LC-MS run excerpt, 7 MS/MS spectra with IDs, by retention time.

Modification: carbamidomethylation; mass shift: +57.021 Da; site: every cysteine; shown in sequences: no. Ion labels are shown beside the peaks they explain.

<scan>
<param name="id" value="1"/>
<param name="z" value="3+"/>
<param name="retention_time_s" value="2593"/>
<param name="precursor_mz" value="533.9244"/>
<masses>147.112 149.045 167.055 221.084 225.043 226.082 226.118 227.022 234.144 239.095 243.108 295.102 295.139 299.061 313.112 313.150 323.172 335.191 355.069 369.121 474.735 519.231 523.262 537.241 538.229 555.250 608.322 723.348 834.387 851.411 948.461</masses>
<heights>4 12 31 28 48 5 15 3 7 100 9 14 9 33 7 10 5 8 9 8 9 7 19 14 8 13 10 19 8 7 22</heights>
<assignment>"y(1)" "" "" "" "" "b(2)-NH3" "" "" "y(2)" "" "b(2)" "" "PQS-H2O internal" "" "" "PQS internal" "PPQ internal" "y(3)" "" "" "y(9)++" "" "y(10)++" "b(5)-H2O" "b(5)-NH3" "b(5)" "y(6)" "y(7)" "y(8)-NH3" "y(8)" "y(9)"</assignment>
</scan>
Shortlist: {"QNPQSPPQDSSVTSK": "firm"}
Theoretical neutral mass: 1598.7536 Da; Precursor mass error: -1.4 ppm; Share of listed intensity explained: 37%; Cleavages seen: 9 of 14; Precursor neutral mass: 1598.751 Da

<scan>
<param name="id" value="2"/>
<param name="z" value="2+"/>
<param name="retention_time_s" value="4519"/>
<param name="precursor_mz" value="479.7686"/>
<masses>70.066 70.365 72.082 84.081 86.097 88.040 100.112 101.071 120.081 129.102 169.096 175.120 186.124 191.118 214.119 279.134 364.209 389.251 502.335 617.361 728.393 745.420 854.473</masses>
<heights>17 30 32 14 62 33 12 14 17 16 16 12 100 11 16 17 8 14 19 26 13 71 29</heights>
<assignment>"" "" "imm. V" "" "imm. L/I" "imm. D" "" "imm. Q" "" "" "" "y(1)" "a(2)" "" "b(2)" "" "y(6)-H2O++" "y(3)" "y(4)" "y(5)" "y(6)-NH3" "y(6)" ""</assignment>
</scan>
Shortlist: {"NVQDIITR": "firm"}
Theoretical neutral mass: 957.5243 Da; Precursor mass error: -1.8 ppm; Share of listed intensity explained: 70%; Cleavages seen: 5 of 7; Precursor neutral mass: 957.523 Da

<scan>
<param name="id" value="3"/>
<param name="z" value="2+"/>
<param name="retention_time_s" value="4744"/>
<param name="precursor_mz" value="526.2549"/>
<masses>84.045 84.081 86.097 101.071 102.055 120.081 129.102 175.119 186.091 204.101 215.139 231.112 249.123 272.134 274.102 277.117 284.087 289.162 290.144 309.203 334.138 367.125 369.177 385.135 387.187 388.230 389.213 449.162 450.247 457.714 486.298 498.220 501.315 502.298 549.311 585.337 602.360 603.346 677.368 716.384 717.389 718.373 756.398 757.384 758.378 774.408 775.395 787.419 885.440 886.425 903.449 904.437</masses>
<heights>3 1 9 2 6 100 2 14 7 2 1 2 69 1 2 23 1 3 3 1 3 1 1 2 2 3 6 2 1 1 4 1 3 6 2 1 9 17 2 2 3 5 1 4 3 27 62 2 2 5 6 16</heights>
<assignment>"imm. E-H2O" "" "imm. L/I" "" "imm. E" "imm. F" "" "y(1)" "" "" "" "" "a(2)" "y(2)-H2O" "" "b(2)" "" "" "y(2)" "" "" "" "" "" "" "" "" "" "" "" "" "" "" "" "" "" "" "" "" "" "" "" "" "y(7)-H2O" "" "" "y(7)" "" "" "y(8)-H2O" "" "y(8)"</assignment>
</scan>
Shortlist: {"FEISIDGDR": "good"}
Theoretical neutral mass: 1050.4982 Da; Precursor mass error: -2.8 ppm; Share of listed intensity explained: 69%; Cleavages seen: 4 of 8; Precursor neutral mass: 1050.495 Da
Probable second peptide in the scan: FEGDTLVNR, charge 2, m/z 525.76; its peaks: y(2) 289.162, b(3) 334.138, y(3) 388.230, b(4) 449.162, y(4) 501.315, y(5) 602.360, y(6) 717.389, y(7) 774.408, y(8) 903.449

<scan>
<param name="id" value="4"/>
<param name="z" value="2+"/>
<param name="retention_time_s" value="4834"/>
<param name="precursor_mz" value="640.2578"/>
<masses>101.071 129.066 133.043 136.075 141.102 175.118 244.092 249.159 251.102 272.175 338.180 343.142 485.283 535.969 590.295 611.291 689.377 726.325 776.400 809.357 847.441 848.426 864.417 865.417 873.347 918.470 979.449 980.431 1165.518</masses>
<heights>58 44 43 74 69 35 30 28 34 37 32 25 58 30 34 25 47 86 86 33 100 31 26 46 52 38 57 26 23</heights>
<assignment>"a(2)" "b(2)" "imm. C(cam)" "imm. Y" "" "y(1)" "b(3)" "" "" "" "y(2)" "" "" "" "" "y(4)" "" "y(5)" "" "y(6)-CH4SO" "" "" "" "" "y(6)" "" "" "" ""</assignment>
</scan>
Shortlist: {"GADYM[Oxidation]DCLYR": "firm"}
Theoretical neutral mass: 1278.5009 Da; Precursor mass error: +0.1 ppm; Share of listed intensity explained: 39%; Cleavages seen: 7 of 9; Precursor neutral mass: 1278.501 Da

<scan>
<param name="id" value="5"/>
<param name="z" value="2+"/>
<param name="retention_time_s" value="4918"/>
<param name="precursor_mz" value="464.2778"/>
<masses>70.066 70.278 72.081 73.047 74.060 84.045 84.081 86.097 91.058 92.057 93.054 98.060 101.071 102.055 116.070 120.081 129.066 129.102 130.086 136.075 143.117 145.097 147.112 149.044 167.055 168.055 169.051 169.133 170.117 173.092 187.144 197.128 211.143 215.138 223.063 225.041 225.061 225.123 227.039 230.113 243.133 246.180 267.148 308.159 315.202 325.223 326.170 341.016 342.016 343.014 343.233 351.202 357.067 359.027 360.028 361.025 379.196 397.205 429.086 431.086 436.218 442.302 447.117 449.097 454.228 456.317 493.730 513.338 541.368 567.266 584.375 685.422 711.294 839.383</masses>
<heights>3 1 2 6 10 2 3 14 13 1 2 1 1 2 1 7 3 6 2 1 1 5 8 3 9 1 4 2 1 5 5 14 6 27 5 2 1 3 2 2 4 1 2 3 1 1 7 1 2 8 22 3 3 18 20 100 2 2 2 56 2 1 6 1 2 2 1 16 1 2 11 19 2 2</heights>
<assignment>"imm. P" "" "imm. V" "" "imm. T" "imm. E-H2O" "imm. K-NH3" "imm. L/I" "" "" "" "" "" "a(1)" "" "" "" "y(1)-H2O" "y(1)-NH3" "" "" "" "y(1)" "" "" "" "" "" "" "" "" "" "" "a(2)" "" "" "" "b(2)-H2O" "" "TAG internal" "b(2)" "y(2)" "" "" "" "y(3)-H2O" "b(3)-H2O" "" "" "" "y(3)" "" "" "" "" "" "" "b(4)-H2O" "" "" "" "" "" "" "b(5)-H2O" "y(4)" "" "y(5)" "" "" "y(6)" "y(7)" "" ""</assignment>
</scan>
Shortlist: {"EITAGLPVK": "firm"}
Theoretical neutral mass: 926.5437 Da; Precursor mass error: -2.8 ppm; Share of listed intensity explained: 33%; Cleavages seen: 7 of 8; Precursor neutral mass: 926.541 Da

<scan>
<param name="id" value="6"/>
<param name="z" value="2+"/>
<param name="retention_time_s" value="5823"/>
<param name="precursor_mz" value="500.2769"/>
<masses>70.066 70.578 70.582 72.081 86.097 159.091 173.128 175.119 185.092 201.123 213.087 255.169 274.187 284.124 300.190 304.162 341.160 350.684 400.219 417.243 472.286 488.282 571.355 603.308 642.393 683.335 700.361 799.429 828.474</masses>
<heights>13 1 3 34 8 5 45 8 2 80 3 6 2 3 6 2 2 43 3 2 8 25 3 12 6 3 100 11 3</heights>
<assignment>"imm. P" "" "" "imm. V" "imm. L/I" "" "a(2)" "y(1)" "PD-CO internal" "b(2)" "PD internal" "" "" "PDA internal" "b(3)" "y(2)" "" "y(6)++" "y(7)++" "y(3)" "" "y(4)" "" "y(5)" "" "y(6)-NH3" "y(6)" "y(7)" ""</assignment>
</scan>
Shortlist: {"SLVPDALER": "firm"}
Theoretical neutral mass: 998.5397 Da; Precursor mass error: -0.4 ppm; Share of listed intensity explained: 91%; Cleavages seen: 7 of 8; Precursor neutral mass: 998.539 Da

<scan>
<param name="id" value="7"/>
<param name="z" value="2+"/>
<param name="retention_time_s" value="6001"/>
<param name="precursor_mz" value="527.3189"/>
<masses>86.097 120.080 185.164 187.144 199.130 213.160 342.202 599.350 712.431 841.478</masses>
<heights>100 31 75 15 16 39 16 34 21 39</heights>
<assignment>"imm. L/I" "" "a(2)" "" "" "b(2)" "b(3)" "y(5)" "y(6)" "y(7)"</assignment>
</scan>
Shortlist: {"VIELPNIQK": "good"}
Theoretical neutral mass: 1052.6230 Da; Precursor mass error: +0.2 ppm; Share of listed intensity explained: 84%; Cleavages seen: 3 of 8; Precursor neutral mass: 1052.623 Da

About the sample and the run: Source species: Homo sapiens. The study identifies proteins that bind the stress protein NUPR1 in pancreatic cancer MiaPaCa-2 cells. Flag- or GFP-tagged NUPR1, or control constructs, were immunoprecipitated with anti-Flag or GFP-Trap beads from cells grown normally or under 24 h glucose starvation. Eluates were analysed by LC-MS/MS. Sample conditions: strain: MiaPaCa-2; material: cell lysate immunoprecipitate; treatment: glucose starvation; time: 24 h; extract: anti-GFP immunoprecipitation (GFP-Trap). The peptides result from digestion with trypsin. MS/MS on Q Exactive Plus, fragmentation by HCD.